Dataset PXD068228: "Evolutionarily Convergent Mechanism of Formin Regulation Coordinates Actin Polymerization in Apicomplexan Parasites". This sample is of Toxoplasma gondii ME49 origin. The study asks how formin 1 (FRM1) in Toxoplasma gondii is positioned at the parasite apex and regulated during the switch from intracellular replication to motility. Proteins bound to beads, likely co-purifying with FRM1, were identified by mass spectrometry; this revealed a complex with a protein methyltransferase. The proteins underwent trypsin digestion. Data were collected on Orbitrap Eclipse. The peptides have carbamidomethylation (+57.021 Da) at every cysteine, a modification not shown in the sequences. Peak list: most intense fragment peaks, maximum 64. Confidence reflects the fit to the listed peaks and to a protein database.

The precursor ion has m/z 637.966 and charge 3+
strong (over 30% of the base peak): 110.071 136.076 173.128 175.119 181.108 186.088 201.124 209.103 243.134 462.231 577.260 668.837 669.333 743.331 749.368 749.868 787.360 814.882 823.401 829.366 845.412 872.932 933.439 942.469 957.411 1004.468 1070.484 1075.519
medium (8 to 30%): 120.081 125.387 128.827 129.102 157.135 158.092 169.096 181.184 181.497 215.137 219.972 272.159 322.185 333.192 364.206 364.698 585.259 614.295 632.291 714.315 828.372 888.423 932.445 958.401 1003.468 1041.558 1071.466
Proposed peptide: HAIEYEVLENHDETGR
Match probability: 99%
Mods: none | Calculated mass: 1910.8759 Da | Intensity explained: 35% | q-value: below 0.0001 | Species: Toxoplasma gondii | Residues the ladder does not order: H1-A2, E4-Y5, T14-G15
Assignments: 110.07 immonium H, 136.08 immonium Y, 158.09 y1-NH3, 175.12 y1, 181.11 a2, 209.10 b2, 322.19 b3, 333.19 y3, 462.23 y4, 577.26 y5, 614.30 b5, 632.29 precursor-NH3^3+, 714.32 y6, 743.33 b6, 828.37 y7, 957.41 y8, 1070.48 y9